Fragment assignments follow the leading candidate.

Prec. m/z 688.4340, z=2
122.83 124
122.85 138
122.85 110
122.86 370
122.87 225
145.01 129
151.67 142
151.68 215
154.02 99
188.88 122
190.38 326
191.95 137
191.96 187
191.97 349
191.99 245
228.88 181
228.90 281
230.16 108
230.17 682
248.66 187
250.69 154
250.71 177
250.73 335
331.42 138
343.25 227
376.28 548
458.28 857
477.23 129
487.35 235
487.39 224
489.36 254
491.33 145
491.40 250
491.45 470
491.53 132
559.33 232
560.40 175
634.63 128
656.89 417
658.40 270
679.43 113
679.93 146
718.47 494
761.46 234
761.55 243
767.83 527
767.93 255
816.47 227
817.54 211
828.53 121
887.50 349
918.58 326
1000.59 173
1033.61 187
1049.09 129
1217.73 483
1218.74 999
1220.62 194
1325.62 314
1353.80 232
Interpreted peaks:
| m/z | ion |
|---|---|
| 376.28 | y1 +K(tmt) |
| 489.36 | y2 +L |
| 560.40 | y3 +A |
| 718.47 | y5 +SA |
| 817.54 | y6 +V |
| 918.58 | y7 +T |
| 1033.61 | y8 +D |
| 343.25 | b1 +(tmt)-L |
| 458.28 | b2 +D |
| 559.33 | b3 +T |
| 658.40 | b4 +V |
| 816.47 | b6 +SA |
| 887.50 | b7 +A |
| 1000.59 | b8 +L |
| 679.43 | prec-H2O 2+ |
| 679.93 | prec-NH3 2+ |
| 230.17 | intact tag |
Sequence: (tmt)-LDTVSAALK(tmt), 99%
Formula: C56[13C]8H112N12[15N]2O18; Calculated mass: 1374.8488 Da; Precursor mass error: +3.4 ppm; Backbone bonds with an ion: 7 of 8; Order not shown by the fragments: S5-A6

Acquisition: Sample from Lacticaseibacillus rhamnosus. Experimental condition: strain: BS-Pro-8 (KCTC 15876BP); material: bacterial vesicles (extracellular vesicles and cell-derived vesicles, pooled); method: TMT 6-plex, nano-LC C18, Orbitrap Exploris 480; tmt channels: extracellular vesicles and cell-derived vesicles. Digest: trypsin. Fragmentation method: HCD.